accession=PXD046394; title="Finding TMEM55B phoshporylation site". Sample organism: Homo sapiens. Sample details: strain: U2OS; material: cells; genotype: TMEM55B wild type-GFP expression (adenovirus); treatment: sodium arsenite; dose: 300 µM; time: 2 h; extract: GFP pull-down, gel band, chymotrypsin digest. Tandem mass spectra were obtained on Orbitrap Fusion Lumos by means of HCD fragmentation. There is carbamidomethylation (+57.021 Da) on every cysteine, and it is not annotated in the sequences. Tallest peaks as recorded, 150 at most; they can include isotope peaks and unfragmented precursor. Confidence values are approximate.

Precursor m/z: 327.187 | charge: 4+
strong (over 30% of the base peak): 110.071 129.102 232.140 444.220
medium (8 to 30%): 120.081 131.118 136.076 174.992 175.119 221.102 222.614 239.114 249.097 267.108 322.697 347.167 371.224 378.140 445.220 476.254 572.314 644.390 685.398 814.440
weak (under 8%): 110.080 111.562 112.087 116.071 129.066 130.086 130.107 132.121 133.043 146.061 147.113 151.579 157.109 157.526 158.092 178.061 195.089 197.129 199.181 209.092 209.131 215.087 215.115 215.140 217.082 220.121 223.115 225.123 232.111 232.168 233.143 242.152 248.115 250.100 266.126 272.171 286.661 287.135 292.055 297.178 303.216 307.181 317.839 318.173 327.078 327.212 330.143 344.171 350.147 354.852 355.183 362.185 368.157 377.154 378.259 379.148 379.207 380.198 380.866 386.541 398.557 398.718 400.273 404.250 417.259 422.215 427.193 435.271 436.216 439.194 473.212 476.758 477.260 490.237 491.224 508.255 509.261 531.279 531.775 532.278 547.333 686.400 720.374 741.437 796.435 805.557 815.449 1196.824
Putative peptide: ILQHELKPN(+0.98)GR 99%
Mods: deamidation on N9
Share of listed intensity explained: 44%
Protein: E3 ubiquitin-protein ligase SMURF1 (SMURF1, Q9HCE7)
Taxon: Homo sapiens
Measured neutral mass: 1304.719 Da
Fragment annotation: {"110.07": "imm H", "112.09": "imm R-NH3", "157.11": "y1-H2O", "158.09": "y1-NH3", "175.12": "y1", "199.18": "a2", "215.12": "y2-NH3", "222.61": "y4^2", "223.12": "y4^2 13C", "232.14": "y2", "233.14": "y2 13C", "286.66": "y5^2", "317.84": "y8^3", "318.17": "y8^3 13C", "330.14": "y3-NH3", "347.17": "y3", "379.21": "internal-LQH", "398.72": "y7-H2O^2", "427.19": "y4-NH3", "444.22": "y4", "445.22": "y4 13C", "476.25": "y8^2", "476.76": "y8^2 13C", "477.26": "y8^2 13C2", "508.26": "internal-LQHE", "509.26": "internal-LQHE 13C", "531.28": "y9-H2O^2", "531.78": "y9-NH3^2", "532.28": "y9-NH3^2 13C", "572.31": "y5", "685.40": "y6", "686.40": "y6 13C", "796.44": "y7-H2O", "814.44": "y7", "815.45": "y7 13C"}